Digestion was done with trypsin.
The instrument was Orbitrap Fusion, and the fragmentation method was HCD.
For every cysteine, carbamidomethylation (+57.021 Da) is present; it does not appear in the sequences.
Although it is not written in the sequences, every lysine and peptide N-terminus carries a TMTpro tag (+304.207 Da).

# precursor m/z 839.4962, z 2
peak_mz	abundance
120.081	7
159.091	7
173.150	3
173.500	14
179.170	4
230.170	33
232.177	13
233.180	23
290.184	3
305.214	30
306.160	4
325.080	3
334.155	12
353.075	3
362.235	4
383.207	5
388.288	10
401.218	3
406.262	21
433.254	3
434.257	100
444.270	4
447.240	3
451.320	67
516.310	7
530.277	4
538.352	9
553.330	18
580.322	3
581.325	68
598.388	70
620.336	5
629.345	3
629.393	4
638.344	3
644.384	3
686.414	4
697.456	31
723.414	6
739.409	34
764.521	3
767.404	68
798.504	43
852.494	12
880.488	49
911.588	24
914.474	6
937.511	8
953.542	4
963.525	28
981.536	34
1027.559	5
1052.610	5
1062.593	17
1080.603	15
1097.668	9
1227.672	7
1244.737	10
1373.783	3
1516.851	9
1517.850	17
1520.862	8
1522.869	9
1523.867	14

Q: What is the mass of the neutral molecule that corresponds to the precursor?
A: Neutral mass = 2 × (m/z − 1.00728) = 1676.978 Da.

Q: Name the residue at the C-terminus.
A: Lysine (K).

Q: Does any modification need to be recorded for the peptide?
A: Nope.

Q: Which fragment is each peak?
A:
451.320 y1
538.352 y2
764.521 y4
911.588 y5
1244.737 y7
434.257 b1
620.336 b2
767.404 b3
914.474 b4
1027.559 b5
1227.672 b7
406.262 a1
739.409 a3
120.081 imm(F)
159.091 imm(W)
305.214 whole tag

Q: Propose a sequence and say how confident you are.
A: EWFFLLSK, fairly high or EWFFLISK, very low
These differ only by I and L, which have the same mass.